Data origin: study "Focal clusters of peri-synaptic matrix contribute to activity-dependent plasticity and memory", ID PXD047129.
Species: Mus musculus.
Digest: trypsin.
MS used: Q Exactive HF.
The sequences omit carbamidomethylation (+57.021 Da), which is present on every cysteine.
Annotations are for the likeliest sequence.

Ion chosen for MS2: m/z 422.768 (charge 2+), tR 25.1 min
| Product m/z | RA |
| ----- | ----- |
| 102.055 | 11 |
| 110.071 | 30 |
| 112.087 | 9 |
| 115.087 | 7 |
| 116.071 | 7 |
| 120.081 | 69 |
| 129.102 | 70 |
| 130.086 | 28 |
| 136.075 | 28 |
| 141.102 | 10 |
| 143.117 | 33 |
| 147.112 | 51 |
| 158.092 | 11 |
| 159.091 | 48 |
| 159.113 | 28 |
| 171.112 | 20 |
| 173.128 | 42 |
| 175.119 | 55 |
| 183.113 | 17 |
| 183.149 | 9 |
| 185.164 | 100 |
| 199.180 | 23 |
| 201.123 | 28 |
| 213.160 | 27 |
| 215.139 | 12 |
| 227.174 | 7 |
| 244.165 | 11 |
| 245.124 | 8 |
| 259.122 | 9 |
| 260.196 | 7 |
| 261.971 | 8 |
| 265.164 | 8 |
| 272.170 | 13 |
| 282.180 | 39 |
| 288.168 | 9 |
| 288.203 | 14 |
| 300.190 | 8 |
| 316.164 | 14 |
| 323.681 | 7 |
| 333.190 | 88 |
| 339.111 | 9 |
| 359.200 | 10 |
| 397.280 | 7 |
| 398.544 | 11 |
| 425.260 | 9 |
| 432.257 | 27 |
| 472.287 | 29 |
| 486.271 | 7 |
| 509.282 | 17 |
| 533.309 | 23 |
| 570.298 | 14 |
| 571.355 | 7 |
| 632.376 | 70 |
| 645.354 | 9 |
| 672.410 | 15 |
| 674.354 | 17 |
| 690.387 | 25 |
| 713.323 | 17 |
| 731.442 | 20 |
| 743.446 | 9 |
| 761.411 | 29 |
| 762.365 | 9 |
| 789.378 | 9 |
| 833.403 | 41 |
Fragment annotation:
147.112	y1+ +K
333.190	y2+ +W
432.257	y3+ +V
533.309	y4+ +T
632.376	y5+ +V
731.442	y6+ +V
213.160	b2+ +IV
129.102	y1-H2O+
130.086	y1-NH3+
316.164	y2-NH3+
185.164	a2+
282.180	int VVT-H2O
300.190	int VVT
486.271	int VTVW
159.091	immonium W
Top candidate: IVVTVWK (firm)
Chemical formula: C42H69N9O9
Calculated monoisotopic mass: 843.5218 Da
Share of listed intensity explained: 42%
Cleavages seen: 6 of 6
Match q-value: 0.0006
Source protein: Trafficking protein particle complex subunit 14 (Trappc14, Q3UTZ3)
Observed mass: 843.521 Da